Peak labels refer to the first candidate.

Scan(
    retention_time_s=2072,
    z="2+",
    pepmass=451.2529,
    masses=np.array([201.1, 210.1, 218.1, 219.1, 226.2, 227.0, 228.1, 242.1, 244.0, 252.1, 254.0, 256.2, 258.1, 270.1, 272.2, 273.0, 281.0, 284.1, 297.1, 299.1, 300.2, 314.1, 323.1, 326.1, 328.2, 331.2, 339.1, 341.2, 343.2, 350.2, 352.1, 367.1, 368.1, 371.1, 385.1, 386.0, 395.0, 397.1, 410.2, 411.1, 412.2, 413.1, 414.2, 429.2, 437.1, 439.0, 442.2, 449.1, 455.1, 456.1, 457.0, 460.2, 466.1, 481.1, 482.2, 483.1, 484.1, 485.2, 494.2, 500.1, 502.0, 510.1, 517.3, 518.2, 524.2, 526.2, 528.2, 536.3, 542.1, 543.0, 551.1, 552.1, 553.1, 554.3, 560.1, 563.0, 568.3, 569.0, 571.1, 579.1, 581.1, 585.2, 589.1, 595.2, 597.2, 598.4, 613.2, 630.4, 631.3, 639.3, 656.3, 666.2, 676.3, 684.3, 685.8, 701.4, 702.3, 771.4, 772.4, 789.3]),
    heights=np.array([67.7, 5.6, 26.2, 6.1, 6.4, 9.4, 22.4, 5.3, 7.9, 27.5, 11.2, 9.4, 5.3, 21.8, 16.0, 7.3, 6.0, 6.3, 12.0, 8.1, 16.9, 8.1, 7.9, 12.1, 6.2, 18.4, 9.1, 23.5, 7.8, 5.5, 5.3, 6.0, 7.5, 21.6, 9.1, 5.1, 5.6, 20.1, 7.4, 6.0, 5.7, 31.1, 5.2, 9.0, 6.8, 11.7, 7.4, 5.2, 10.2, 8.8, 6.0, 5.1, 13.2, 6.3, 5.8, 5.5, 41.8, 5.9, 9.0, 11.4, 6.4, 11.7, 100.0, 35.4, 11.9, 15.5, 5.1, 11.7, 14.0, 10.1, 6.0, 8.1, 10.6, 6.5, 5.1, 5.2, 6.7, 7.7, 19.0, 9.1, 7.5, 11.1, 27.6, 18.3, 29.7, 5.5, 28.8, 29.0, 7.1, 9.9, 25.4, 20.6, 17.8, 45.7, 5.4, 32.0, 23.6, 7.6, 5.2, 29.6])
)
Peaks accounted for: 218.1 (y2); 331.2 (y3); 460.2 (y4); 517.3 (y5); 630.4 (y6); 701.4 (y7); 201.1 (b2); 272.2 (b3); 684.3 (b7); 314.1 (y3-NH3); 254.0 (b3-H2O); 367.1 (b4-H2O); 518.2 (y5 isotope); 631.3 (y6 isotope)
ID: EAAIGEIAK
Confidence: 98%
PTMs: none
Theoretical neutral mass: 900.4916 Da
Error: -0.4 ppm
Intensity explained: 29%
Neutral mass: 900.491 Da

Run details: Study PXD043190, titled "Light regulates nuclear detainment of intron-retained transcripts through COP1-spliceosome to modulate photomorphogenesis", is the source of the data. This sample is of Arabidopsis thaliana origin. The sample: genotype: DCS6 overexpression (YFP tag); treatment: immunoprecipitation bait DCS6 (YFP tag). The digest was prepared with trypsin. Data were collected with HCD fragmentation on Orbitrap Fusion. Expect fragment mass errors of up to 0.5 m/z.